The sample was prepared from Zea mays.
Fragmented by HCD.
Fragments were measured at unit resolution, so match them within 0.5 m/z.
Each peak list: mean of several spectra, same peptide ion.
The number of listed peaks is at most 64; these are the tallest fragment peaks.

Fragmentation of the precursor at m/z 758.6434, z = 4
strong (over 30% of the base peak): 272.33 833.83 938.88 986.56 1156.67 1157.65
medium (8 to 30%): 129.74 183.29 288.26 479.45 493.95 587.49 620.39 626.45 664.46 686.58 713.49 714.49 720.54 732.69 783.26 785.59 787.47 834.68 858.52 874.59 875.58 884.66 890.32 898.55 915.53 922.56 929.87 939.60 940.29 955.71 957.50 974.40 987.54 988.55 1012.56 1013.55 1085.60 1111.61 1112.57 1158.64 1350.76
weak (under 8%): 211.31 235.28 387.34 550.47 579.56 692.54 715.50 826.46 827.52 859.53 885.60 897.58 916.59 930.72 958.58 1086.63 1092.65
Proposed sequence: KPPEM[Oxidation]TSGAAVAPLTTIGHPNAPIGQSTSGK
Est. probability: 90%
Modified residues: oxidation on M5
Formula: C130H215N37O44S
Theoretical neutral mass: 3030.5444 Da
Intensity explained: 49%
Backbone bonds with an ion: 12 of 30
Fragment matches:
| m/z | ion |
|---|---|
| 479.45 | y5 |
| 664.46 | y7 |
| 874.59 | y9 |
| 1350.76 | y14 |
| 732.69 | y15 2+ |
| 783.26 | y16 2+ |
| 833.83 | y17 2+ |
| 890.32 | y18 2+ |
| 974.40 | y20 2+ |
| 787.47 | b7 |
| 915.53 | b9 |
| 986.56 | b10 |
| 493.95 | b10 2+ |
| 1085.60 | b11 |
| 826.46 | b8-H2O |
| 827.52 | b8-NH3 |
| 897.58 | b9-H2O |
| 626.45 | y19 3+ or b19 3+ |
| 938.88 | y19 2+ or b19 2+ |
| 1156.67 | y12 or b12 |
| 875.58 | y9 isotope |
| 916.59 | b9 isotope |
| 987.54 | b10 isotope |
| 1086.63 | b11 isotope |